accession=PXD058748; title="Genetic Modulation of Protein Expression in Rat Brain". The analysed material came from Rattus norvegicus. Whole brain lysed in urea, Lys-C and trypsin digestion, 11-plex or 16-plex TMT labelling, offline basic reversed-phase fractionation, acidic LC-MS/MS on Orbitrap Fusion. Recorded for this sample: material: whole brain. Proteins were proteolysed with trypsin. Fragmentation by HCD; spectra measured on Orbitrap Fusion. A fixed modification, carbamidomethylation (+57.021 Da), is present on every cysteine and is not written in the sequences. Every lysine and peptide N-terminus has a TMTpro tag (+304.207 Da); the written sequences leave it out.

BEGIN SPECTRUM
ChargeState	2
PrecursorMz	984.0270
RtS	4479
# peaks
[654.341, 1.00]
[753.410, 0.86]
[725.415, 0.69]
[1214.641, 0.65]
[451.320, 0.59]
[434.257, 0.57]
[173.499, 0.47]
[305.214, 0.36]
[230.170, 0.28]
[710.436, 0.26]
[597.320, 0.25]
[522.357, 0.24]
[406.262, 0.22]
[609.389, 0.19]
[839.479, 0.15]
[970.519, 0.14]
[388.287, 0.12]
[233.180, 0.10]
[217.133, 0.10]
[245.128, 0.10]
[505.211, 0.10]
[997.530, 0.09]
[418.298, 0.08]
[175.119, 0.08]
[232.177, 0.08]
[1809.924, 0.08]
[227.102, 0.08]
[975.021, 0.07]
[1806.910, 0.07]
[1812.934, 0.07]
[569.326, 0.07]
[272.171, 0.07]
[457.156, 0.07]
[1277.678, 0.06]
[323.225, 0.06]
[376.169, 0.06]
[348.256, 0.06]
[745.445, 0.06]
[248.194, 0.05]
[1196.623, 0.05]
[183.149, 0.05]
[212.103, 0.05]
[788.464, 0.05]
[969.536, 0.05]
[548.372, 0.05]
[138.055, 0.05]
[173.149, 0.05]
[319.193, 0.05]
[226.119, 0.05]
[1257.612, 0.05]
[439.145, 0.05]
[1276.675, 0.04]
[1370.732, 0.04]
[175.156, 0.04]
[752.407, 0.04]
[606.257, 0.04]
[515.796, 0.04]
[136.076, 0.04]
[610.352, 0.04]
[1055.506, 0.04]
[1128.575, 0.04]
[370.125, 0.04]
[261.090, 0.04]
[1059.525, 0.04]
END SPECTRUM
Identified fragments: 136.08 (immonium Y), 217.13 (int PF-CO), 245.13 (int PF), 261.09 (int ME), 305.21 (whole tag), 376.17 (int PFM), 406.26 (a1), 434.26 (b1), 451.32 (y1), 505.21 (int PFME), 522.36 (y2), 569.33 (a2), 597.32 (b2), 606.26 (int PFMET), 609.39 (y3), 654.34 (b3), 710.44 (y4), 725.42 (a4), 753.41 (b4), 839.48 (y5), 969.54 (a6), 970.52 (y6), 975.02 (precursor-H2O 2+), 997.53 (b6), 1128.58 (b7), 1196.62 (y8-H2O), 1214.64 (y8), 1257.61 (b8), 1370.73 (y10)
Call: EYGVPFMETSAK, almost certain, 99%
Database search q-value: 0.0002
Protein's organism: Rattus norvegicus
Observed mass: 1966.039 Da
Residues whose order the peaks leave open: P5-F6